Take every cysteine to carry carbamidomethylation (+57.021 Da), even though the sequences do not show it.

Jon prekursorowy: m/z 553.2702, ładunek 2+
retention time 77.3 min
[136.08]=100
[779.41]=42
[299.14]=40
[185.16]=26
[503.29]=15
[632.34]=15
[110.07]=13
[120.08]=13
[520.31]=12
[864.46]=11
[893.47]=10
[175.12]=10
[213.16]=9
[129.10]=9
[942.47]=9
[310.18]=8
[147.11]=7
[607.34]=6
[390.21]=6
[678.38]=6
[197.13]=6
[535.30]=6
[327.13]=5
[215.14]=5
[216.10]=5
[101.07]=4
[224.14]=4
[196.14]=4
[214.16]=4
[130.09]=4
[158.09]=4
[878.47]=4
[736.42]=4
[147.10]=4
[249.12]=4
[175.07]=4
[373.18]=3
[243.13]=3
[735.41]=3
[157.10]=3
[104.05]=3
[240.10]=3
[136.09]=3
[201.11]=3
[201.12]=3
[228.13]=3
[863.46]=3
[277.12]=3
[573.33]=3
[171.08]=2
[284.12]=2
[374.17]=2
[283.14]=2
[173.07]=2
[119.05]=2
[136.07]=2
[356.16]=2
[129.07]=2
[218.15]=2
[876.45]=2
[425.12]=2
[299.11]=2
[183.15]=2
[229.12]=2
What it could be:
1. YYFELNTR, 99%
PTMs: none | Calculated monoisotopic mass: 1104.5240 Da | Precursor mass error: +1.7 ppm | Intensity explained: 56% | Backbone bonds with an ion: 6 of 7 | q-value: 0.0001 | Protein match: Uncharacterized protein (CHLRE_07g317850v5, A8I6L8) | Residues: 170-177 | Protein's organism: Chlamydomonas reinhardtii | Measured neutral mass: 1104.526 Da | Order not shown by the fragments: N6-T7
Peaks accounted for:
120.08,F immonium
136.08,Y immonium
158.09,y1-17
175.12,y1
215.14,EL-28 internal
216.10,NT internal
228.13,LN internal
243.13,EL internal
249.12,FE-28 internal
277.12,FE internal
299.14,a2
327.13,b2
373.18,y3-17
390.21,y3
503.29,y4
632.34,y5
779.41,y6
942.47,y7

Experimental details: Species of origin: Chlamydomonas reinhardtii. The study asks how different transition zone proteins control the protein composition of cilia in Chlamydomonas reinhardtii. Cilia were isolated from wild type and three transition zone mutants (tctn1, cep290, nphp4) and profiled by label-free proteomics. The sample: strain: 21gr (CC-1690, mt+); genotype: wild type; material: cilia. For digestion, trypsin was used. Run on Q Exactive HF, fragmented with HCD.